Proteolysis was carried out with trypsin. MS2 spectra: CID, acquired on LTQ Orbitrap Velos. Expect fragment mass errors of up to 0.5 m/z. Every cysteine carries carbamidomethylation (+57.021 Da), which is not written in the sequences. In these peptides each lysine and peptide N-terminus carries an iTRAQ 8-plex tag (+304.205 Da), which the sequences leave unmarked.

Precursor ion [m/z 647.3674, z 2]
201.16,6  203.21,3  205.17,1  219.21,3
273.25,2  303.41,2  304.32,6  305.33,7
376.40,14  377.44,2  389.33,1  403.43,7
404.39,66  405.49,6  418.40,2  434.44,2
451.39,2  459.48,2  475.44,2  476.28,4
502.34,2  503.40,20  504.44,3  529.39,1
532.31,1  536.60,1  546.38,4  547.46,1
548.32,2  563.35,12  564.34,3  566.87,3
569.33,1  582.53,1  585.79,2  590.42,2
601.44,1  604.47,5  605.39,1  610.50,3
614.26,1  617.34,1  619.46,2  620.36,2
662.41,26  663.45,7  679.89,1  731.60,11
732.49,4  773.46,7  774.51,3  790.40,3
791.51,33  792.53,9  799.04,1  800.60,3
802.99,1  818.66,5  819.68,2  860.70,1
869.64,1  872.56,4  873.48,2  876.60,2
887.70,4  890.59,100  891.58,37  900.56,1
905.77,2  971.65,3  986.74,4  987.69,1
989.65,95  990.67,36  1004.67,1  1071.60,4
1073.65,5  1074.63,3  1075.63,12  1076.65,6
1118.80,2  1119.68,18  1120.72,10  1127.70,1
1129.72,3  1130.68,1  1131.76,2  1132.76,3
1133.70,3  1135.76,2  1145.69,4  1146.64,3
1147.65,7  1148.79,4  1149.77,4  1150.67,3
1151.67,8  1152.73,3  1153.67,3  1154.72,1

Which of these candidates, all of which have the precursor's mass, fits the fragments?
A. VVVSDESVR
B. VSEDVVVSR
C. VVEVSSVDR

C (VVEVSSVDR).

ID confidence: 0.99
Marked peaks: a1 (376.40); b1 (404.39); b1 isotope (405.49); a2 (475.44); y4 (476.28); b2 (503.40); b2 isotope (504.44); y5-NH3 (546.38); y5-NH3 isotope (547.46); y5 (563.35); y5 isotope (564.34); a3 (604.47); y6 (662.41); y6 isotope (663.45); b4 (731.60); b4 isotope (732.49); y7-H2O (773.46); y7 (791.51); y7 isotope (792.53); b5-H2O (800.60); b5 (818.66); b5 isotope (819.68); y8-H2O (872.56); y8 (890.59); y8 isotope (891.58); b7-H2O (986.74); b7-H2O isotope (987.69); b8 (1119.68); b8 isotope (1120.72)